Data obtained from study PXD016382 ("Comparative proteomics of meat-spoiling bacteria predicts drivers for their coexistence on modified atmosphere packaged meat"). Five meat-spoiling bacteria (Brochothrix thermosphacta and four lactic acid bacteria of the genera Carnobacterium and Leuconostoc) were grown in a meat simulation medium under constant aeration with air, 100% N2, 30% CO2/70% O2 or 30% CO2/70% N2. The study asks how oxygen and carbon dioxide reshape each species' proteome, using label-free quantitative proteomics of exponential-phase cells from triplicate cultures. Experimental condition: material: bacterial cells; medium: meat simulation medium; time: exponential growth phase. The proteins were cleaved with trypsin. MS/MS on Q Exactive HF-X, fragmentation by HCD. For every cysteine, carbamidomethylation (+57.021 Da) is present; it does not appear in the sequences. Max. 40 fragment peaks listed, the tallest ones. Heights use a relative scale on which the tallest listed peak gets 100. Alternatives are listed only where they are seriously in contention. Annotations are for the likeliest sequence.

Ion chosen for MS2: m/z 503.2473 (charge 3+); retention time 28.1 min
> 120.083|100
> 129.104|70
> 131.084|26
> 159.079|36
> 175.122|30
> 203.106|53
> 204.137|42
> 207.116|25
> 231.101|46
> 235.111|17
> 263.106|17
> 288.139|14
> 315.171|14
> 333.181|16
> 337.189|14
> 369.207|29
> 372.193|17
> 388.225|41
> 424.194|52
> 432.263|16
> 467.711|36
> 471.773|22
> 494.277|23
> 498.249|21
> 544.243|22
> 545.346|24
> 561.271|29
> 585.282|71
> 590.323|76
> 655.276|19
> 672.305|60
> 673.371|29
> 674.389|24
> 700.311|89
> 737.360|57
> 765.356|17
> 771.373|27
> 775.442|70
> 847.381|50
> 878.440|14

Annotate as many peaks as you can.
129.10 = y1-H2O, 204.14 = y2, 315.17 = y3-H2O, 333.18 = y3, 372.19 = b3, 544.24 = b5, 590.32 = y6, 655.28 = b6-NH3, 672.31 = b6, 737.36 = y7, 771.37 = b7

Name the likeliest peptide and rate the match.
KNEGDQVM(ox)GSLEGK
Estimated confidence: 99%

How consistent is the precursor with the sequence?
That is an error of +14.3 ppm, since the calculated m/z is 503.2401.

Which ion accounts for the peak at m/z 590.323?
Identity of m/z 590.323: y6 - the last 6 residues (GSLEGK), charge 1+.